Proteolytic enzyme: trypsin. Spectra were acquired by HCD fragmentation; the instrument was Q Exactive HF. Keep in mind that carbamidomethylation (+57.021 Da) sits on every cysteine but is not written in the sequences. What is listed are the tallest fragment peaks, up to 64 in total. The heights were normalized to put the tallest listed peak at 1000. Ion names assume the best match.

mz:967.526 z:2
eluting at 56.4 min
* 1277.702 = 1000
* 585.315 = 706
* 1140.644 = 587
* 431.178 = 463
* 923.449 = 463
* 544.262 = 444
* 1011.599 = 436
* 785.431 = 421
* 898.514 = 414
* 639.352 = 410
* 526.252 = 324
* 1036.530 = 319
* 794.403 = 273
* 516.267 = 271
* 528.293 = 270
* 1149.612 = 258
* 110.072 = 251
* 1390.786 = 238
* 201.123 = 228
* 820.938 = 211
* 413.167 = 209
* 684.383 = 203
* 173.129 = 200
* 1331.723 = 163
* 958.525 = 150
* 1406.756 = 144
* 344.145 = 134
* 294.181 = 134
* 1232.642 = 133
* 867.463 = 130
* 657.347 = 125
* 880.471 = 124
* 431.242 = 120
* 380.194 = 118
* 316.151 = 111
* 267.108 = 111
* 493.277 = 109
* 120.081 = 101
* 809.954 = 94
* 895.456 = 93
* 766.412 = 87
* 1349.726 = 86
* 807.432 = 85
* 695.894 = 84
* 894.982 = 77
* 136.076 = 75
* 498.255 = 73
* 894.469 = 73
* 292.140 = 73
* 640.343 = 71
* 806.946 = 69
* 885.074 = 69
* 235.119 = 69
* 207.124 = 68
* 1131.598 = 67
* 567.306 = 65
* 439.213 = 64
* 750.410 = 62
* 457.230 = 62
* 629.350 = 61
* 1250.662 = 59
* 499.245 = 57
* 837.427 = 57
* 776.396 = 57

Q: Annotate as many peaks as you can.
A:
  294.181 y(2)
  431.242 y(3)
  528.293 y(4)
  585.315 y(5)
  684.383 y(6)
  785.431 y(7)
  898.514 y(8)
  1011.599 y(9)
  1140.644 y(10)
  1277.702 y(11)
  639.352 y(11)^2
  1390.786 y(12)
  695.894 y(12)^2
  809.954 y(14)^2
  867.463 y(15)^2
  201.123 b(2)
  316.151 b(3)
  431.178 b(4)
  544.262 b(5)
  657.347 b(6)
  794.403 b(7)
  923.449 b(8)
  1036.530 b(9)
  1149.612 b(10)
  1250.662 b(11)
  1349.726 b(12)
  1406.756 b(13)
  820.938 b(15)^2
  894.469 b(16)^2
  413.167 b(4)-H2O
  526.252 b(5)-H2O
  776.396 b(7)-H2O
  1131.598 b(10)-H2O
  1232.642 b(11)-H2O
  1331.723 b(12)-H2O
  173.129 a(2)
  516.267 a(5)
  629.350 a(6)
  766.412 a(7)
  895.456 a(8)
  958.525 p-H2O^2
  207.124 int(PH-CO)
  235.119 int(PH)
  267.108 int(HE)
  292.140 int(GPH)
  344.145 int(IDD)
  380.194 int(IHE)
  439.213 int(GPHF)
  457.230 int(IDDL)
  493.277 int(LIHE)
  110.072 imm. H
  120.081 imm. F

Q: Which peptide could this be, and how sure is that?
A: SIDDLIHEIITVGPHFK
Assignment confidence: 99%